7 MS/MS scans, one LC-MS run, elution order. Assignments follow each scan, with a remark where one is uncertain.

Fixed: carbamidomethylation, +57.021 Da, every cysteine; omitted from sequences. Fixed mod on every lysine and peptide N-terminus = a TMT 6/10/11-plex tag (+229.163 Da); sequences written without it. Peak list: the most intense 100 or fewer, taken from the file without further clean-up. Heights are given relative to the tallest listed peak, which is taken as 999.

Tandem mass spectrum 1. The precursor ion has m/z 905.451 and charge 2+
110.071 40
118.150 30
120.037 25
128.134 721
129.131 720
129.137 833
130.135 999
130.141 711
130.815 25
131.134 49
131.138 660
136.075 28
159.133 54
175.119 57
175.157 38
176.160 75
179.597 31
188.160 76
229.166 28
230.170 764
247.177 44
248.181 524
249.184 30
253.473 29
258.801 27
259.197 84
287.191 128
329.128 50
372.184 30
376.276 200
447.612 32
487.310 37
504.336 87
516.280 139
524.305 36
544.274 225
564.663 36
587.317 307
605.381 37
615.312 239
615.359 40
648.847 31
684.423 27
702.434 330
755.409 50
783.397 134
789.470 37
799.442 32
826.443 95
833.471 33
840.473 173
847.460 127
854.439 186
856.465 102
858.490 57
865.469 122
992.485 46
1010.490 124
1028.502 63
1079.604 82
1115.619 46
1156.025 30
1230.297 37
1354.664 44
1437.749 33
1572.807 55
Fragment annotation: 376.276 y1+; 504.336 y2+; 605.381 y3+; 702.434 y4+; 789.470 y5+; 287.191 b1+; 544.274 b3+; 615.312 b4+; 783.397 b6+; 854.439 b7+; 487.310 y2-NH3+; 684.423 y4-H2O+; 858.490 y6-H3PO4+; 1010.490 b9-H3PO4+; 259.197 a1+; 516.280 a3+; 587.317 a4+; 755.409 a6+; 826.443 a7+; 856.465 precursor-H3PO4++; 329.128 PCA internal; 230.170 cleaved tag; 128.134 reporter ion; 129.131 reporter ion; 129.137 reporter ion; 130.135 reporter ion; 130.141 reporter ion; 131.134 reporter ion; 131.138 reporter ion
Possible identities:
- GPCAPAAS[Phospho]SPTQK 0.80
- GPCAPAASS[Phospho]PTQK 0.20

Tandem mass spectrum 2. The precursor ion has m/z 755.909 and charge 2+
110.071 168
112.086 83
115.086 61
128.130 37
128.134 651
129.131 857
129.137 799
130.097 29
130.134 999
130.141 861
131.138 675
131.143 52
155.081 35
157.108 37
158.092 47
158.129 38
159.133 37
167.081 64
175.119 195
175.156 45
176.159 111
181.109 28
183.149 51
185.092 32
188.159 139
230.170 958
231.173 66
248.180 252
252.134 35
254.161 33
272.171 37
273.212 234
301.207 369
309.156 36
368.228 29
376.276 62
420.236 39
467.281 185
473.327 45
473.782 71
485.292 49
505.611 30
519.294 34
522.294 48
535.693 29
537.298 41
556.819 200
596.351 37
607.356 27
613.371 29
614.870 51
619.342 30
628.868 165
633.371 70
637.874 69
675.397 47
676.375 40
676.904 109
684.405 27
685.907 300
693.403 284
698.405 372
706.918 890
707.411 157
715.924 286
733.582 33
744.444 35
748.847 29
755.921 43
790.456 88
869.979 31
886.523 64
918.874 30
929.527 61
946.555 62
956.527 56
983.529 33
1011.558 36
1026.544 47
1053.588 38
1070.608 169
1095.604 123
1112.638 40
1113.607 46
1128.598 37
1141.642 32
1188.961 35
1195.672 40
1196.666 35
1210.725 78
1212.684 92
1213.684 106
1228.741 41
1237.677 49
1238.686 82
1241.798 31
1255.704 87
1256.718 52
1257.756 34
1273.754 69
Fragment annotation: 175.119 y1+; 596.351 y6+; 693.403 y7+; 946.555 y9+; 473.782 y9++; 301.207 b1+; 157.108 y1-H2O+; 158.092 y1-NH3+; 368.228 y3-NH3+; 676.375 y7-NH3+; 929.527 y9-NH3+; 1112.638 y11-H3PO4+; 556.819 y11-H3PO4++; 467.281 b3-H3PO4+; 273.212 a1+; 706.918 precursor-H3PO4++; 252.134 PGP internal; 309.156 PGPG internal; 519.294 PGPGPL internal; 112.086 R-NH3 immonium; 230.170 cleaved tag; 128.130 reporter ion; 128.134 reporter ion; 129.131 reporter ion; 129.137 reporter ion; 130.134 reporter ion; 130.141 reporter ion; 131.138 reporter ion; 131.143 reporter ion; 231.173 cleaved tag M+1
Possible identities:
- APS[Phospho]PRPGPGPLR 0.90
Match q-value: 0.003

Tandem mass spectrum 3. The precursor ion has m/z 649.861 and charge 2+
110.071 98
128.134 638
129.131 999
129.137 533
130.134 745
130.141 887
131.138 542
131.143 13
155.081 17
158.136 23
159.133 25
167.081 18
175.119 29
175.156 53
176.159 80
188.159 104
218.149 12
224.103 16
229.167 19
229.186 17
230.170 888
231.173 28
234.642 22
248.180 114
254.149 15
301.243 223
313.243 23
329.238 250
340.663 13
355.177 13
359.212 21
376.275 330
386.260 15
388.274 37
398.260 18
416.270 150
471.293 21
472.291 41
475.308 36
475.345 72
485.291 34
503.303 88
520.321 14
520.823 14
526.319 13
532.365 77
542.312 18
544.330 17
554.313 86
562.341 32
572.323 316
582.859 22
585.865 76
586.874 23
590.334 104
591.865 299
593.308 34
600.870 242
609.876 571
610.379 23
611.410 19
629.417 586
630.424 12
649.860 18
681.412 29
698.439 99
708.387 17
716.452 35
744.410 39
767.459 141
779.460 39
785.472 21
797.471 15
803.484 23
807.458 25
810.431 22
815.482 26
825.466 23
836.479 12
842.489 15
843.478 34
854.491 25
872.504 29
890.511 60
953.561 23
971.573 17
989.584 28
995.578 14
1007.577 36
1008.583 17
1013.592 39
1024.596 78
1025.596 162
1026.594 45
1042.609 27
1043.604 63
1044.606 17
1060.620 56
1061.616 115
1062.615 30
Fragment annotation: 376.275 y1+; 475.345 y2+; 532.365 y3+; 629.417 y4+; 329.238 b1+; 416.270 b2+; 503.303 b3+; 611.410 y4-H2O+; 698.439 y5-H3PO4+; 785.472 y6-H3PO4+; 872.504 y7-H3PO4+; 398.260 b2-H2O+; 485.291 b3-H2O+; 572.323 b4-H3PO4+; 825.466 b7-H3PO4+; 301.243 a1+; 388.274 a2+; 475.308 a3+; 600.870 precursor-H3PO4++; 649.860 precursor++; 254.149 PGV internal; 230.170 cleaved tag; 128.134 reporter ion; 129.131 reporter ion; 129.137 reporter ion; 130.134 reporter ion; 130.141 reporter ion; 131.138 reporter ion; 131.143 reporter ion; 231.173 cleaved tag M+1; 630.424 y4+ M+1
Possible identities:
- VSSS[Phospho]PGVK 0.95

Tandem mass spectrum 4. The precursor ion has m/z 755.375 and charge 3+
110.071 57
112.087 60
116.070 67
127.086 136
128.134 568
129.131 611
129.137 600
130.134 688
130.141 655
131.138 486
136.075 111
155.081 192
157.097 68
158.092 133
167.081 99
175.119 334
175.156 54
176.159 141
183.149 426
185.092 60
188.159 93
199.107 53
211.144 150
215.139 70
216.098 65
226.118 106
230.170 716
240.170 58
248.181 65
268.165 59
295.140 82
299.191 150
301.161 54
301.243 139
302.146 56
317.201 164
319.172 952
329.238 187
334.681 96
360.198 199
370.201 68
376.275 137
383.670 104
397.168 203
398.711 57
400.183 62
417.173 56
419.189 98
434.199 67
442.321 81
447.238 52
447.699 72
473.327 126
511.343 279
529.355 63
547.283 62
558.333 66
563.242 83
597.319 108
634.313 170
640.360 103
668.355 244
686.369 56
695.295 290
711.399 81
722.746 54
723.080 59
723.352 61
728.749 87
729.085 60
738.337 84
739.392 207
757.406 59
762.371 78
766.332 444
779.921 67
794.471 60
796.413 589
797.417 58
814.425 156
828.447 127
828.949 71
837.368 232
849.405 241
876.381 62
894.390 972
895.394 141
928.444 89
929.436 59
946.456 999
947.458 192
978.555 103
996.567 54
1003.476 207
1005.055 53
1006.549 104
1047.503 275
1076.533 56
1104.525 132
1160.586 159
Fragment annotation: 175.119 y1+; 319.172 y3+; 434.199 y4+; 547.283 y5+; 634.313 y6+; 762.371 y7+; 849.405 y8+; 946.456 y9+; 1047.503 y10+; 1160.586 y11+; 397.168 b1+; 695.295 b5+; 766.332 b6+; 837.368 b7+; 894.390 b8+; 1104.525 b10+; 158.092 y1-NH3+; 301.161 y3-H2O+; 302.146 y3-NH3+; 417.173 y4-NH3+; 928.444 y9-H2O+; 929.436 y9-NH3+; 563.242 b3-H2O+; 597.319 b5-H3PO4+; 668.355 b6-H3PO4+; 739.392 b7-H3PO4+; 796.413 b8-H3PO4+; 876.381 b8-H2O+; 1006.549 b10-H3PO4+; 738.337 a6+; 1076.533 a10+; 127.086 GP-CO internal; 155.081 GP internal; 157.097 PS-CO internal; 167.081 PS-H2O internal; 183.149 PL-CO internal; 185.092 PS internal; 199.107 TP internal; 211.144 PL internal; 215.139 LT internal; 216.098 SQ internal; 226.118 AGP internal; 268.165 GPL internal; 400.183 PSQS internal; 112.087 R-NH3 immonium; 230.170 cleaved tag; 128.134 reporter ion; 129.131 reporter ion; 129.137 reporter ion; 130.134 reporter ion; 130.141 reporter ion; 131.138 reporter ion; 797.417 b8-H3PO4+ M+1; 895.394 b8+ M+1; 947.458 y9+ M+1
Possible identities:
- S[Phospho]PSGGAAGPLLTPSQSLDGSR 0.90
- SPS[Phospho]GGAAGPLLTPSQSLDGSR 0.10
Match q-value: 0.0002

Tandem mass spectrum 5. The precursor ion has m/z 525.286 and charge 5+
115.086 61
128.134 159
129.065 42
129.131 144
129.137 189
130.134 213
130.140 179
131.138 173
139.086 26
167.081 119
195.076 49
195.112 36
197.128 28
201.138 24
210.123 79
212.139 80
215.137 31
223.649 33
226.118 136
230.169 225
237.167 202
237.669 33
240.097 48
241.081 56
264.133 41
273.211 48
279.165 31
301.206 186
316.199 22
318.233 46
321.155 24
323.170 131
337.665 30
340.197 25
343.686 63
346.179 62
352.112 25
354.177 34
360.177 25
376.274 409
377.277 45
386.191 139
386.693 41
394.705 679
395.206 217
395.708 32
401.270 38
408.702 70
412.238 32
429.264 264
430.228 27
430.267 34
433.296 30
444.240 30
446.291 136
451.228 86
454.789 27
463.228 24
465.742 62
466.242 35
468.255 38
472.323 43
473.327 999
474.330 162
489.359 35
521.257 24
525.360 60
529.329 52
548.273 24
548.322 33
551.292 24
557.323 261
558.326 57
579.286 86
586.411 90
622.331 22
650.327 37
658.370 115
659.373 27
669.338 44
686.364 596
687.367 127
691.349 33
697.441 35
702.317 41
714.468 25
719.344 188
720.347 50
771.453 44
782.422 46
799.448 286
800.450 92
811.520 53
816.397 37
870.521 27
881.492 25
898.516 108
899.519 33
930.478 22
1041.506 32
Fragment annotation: 376.274 y1+; 473.327 y2+; 237.167 y2++; 586.411 y3+; 714.468 y4+; 811.520 y5+; 454.789 y6++; 301.206 b1+; 429.264 b2+; 557.323 b3+; 686.364 b4+; 799.448 b5+; 898.516 b6+; 697.441 y4-NH3+; 412.238 b2-NH3+; 669.338 b4-NH3+; 782.422 b5-NH3+; 881.492 b6-NH3+; 273.211 a1+; 401.270 a2+; 529.329 a3+; 658.370 a4+; 771.453 a5+; 870.521 a6+; 195.112 PP internal; 197.128 VP internal; 226.118 PQ internal; 323.170 PPQ internal; 354.177 PQQ internal; 451.228 PPQQ internal; 579.286 PPQQQ internal; 650.327 PPQQQA internal; 230.169 cleaved tag; 128.134 reporter ion; 129.131 reporter ion; 129.137 reporter ion; 130.134 reporter ion; 130.140 reporter ion; 131.138 reporter ion; 237.669 y2++ M+1; 377.277 y1+ M+1; 430.267 b2+ M+1; 474.330 y2+ M+1; 558.326 b3+ M+1; 659.373 a4+ M+1; 687.367 b4+ M+1; 800.450 b5+ M+1; 899.519 b6+ M+1
Possible identities:
- AQQELVPPQQQAS[Phospho]PPQLPK 0.99
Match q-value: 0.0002

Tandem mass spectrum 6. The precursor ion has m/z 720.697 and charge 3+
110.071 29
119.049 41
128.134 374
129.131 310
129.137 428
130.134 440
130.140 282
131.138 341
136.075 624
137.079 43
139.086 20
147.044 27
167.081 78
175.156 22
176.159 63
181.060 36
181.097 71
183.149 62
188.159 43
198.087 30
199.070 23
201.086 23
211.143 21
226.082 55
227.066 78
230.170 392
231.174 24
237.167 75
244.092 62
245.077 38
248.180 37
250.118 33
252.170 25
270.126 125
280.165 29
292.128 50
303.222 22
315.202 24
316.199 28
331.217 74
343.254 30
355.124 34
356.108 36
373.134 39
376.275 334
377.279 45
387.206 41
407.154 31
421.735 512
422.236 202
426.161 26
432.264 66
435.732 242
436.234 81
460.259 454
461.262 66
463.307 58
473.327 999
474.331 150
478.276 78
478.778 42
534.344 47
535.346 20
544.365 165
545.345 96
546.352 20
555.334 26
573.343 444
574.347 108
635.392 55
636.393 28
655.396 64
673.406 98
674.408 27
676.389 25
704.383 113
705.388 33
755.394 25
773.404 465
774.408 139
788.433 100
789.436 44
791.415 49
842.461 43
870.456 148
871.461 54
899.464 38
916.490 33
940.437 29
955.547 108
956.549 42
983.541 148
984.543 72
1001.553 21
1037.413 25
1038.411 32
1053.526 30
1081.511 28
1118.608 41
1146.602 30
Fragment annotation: 376.275 y1+; 473.327 y2+; 237.167 y2++; 544.365 y3+; 673.406 y4+; 788.433 y5+; 916.490 y6+; 331.217 b1+; 460.259 b2+; 573.343 b3+; 704.383 b4+; 1081.511 b7+; 655.396 y4-H2O+; 899.464 y6-NH3+; 555.334 b3-H2O+; 773.404 b5-H3PO4+; 870.456 b6-H3PO4+; 983.541 b7-H3PO4+; 1146.602 b8-H3PO4+; 303.222 a1+; 432.264 a2+; 545.345 a3+; 676.389 a4+; 1053.526 a7+; 183.149 PL-CO internal; 201.086 EA internal; 211.143 PL internal; 227.066 DE-H2O internal; 244.092 QD internal; 245.077 DE internal; 292.128 YQ internal; 355.124 QDE-H2O internal; 373.134 QDE internal; 407.154 YQD internal; 136.075 Y immonium; 230.170 cleaved tag; 128.134 reporter ion; 129.131 reporter ion; 129.137 reporter ion; 130.134 reporter ion; 130.140 reporter ion; 131.138 reporter ion; 137.079 Y immonium M+1; 231.174 cleaved tag M+1; 377.279 y1+ M+1; 461.262 b2+ M+1; 474.331 y2+ M+1; 546.352 a3+ M+1; 574.347 b3+ M+1; 674.408 y4+ M+1; 705.388 b4+ M+1; 774.408 b5-H3PO4+ M+1; 789.436 y5+ M+1; 871.461 b6-H3PO4+ M+1; 984.543 b7-H3PO4+ M+1
Possible identities:
- TEIMS[Phospho]PLYQDEAPK 0.99
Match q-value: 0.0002

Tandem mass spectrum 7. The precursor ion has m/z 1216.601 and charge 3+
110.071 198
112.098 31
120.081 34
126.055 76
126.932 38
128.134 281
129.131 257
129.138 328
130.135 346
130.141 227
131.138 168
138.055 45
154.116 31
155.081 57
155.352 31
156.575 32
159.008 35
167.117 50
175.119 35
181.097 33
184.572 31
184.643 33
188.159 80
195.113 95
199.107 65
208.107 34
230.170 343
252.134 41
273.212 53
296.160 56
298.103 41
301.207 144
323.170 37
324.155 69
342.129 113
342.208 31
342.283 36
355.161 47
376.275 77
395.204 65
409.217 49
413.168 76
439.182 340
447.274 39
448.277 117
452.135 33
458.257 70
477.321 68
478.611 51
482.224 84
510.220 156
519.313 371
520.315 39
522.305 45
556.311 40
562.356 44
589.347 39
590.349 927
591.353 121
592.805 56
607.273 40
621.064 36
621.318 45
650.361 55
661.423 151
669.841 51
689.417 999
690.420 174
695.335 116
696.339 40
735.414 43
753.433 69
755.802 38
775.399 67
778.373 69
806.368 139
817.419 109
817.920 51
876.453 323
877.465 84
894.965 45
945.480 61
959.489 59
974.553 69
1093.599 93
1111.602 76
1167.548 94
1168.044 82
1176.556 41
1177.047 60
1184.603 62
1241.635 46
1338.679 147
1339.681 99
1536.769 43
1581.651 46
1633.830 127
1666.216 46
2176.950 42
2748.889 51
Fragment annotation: 175.119 y1+; 409.217 y3+; 522.305 y4+; 650.361 y5+; 876.453 y7+; 301.207 b1+; 448.277 b2+; 519.313 b3+; 590.349 b4+; 689.417 b5+; 974.553 b8+; 1111.602 b9+; 556.311 b9++; 775.399 b13++; 894.965 b16++; 945.480 y8-H3PO4+; 1184.603 y11-H3PO4+; 592.805 y11-H3PO4++; 1241.635 y12-H3PO4+; 621.318 y12-H3PO4++; 1338.679 y13-H3PO4+; 669.841 y13-H3PO4++; 1536.769 y15-H3PO4+; 1633.830 y16-H3PO4+; 817.419 y16-H3PO4++; 1093.599 b9-H2O+; 273.212 a1+; 562.356 a4+; 661.423 a5+; 155.081 PG internal; 167.117 PP-CO internal; 181.097 PT-H2O internal; 195.113 PP internal; 199.107 PT internal; 252.134 PGP internal; 296.160 PPT internal; 323.170 QPP internal; 324.155 PPE internal; 342.129 PED internal; 355.161 PEQ internal; 413.168 PEDA internal; 439.182 PPED internal; 510.220 PPEDA internal; 607.273 PPEDAP internal; 110.071 H immonium; 120.081 F immonium; 230.170 cleaved tag; 128.134 reporter ion; 129.131 reporter ion; 129.138 reporter ion; 130.135 reporter ion; 130.141 reporter ion; 131.138 reporter ion; 520.315 b3+ M+1; 591.353 b4+ M+1; 690.420 b5+ M+1; 817.920 y16-H3PO4++ M+1; 1339.681 y13-H3PO4+ M+1
Possible identities:
- AFAAVPTSHPPEDAPAQPPTPGPAAS[Phospho]PEQLSFR 0.99

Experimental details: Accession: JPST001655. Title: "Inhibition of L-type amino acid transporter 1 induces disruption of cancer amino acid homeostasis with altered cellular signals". The specimen is from Homo sapiens. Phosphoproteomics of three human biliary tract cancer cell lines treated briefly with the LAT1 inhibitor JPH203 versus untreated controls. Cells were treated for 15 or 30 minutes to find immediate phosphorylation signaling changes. Conditions of this sample: material: biliary tract cancer cells; strain: KKU-213; time: 30 min; extract: Fe(III)-IMAC phosphopeptide enrichment. Digested with trypsin. Source instrument: Q Exactive.